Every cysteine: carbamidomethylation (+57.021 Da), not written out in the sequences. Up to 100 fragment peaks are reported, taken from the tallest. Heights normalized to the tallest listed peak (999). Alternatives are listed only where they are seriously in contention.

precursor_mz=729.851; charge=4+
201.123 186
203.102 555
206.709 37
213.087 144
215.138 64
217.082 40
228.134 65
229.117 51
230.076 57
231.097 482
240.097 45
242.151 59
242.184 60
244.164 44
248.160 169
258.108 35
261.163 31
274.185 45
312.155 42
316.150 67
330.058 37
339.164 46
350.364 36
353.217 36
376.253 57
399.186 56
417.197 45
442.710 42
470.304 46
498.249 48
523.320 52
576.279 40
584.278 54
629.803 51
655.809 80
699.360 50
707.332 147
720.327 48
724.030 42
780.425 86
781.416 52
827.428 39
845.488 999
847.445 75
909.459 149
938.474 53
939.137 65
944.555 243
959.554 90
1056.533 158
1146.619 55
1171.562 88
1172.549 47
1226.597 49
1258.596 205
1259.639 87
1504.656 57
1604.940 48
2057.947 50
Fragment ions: 248.160 -> y_2 | 376.253 -> y_3 | 523.320 -> y_4 | 780.425 -> y_6 | 909.459 -> y_7 | 1056.533 -> y_8 | 1171.562 -> y_9 | 1258.596 -> y_10 | 629.803 -> y_10 2+ | 1504.656 -> y_12 | 1172.549 -> y_19 2+ | 231.097 -> b_2 | 213.087 -> b_2-H2O | 203.102 -> a_2
Hits:
#1 TELNDEKVLQELDMSDFEEQFKTK (0.90)
Modified residues: none | Molecular formula: C126H198N30O47S | Share of listed intensity explained: 38% | Measured neutral mass: 2915.375 Da

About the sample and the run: Source species: Homo sapiens. Proteomic study of a single rheumatoid arthritis patient with inadequate response to DMARDs, sampled before and after 4 months of IL6 receptor inhibition with tocilizumab. Five leukocyte populations (CD14, CD4, CD8, CD19, CD56) were isolated by positive enrichment and profiled, with three replicate runs per population and time point. Sample conditions: clinical group: rheumatoid arthritis; material: CD4+ T cells; method: LC-MS/MS Q Exactive. Tandem mass spectra were obtained by HCD.